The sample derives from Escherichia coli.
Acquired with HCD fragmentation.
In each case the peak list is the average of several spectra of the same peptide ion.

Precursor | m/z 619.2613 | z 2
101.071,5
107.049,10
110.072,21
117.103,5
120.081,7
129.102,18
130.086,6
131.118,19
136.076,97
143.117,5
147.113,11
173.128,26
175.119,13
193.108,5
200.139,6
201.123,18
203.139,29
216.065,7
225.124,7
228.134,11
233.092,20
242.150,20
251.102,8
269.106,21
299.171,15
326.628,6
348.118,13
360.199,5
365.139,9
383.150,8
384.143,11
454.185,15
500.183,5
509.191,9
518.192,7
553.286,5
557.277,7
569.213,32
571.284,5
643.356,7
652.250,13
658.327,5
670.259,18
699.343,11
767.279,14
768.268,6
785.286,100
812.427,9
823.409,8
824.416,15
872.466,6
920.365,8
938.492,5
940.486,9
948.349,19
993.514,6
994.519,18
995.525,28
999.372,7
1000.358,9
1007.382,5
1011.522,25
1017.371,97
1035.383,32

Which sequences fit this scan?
{"HMNADTDYSIA": 0.99}

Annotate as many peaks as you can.
110.072,imm H
136.076,imm Y
173.128,int. SI-CO
201.123,int. SI
203.139,y2
233.092,int. YS-H2O
251.102,int. YS
269.106,b2
326.628,b6-H2O 2+
365.139,b3-H2O
383.150,b3
384.143,b7-H2O 2+
454.185,b4
509.191,b9-H2O 2+
518.192,b9 2+
569.213,b5
652.250,b6-H2O
670.259,b6
767.279,b7-H2O
785.286,b7
920.365,a8
948.349,b8
1007.382,a9
1017.371,b9-H2O
1035.383,b9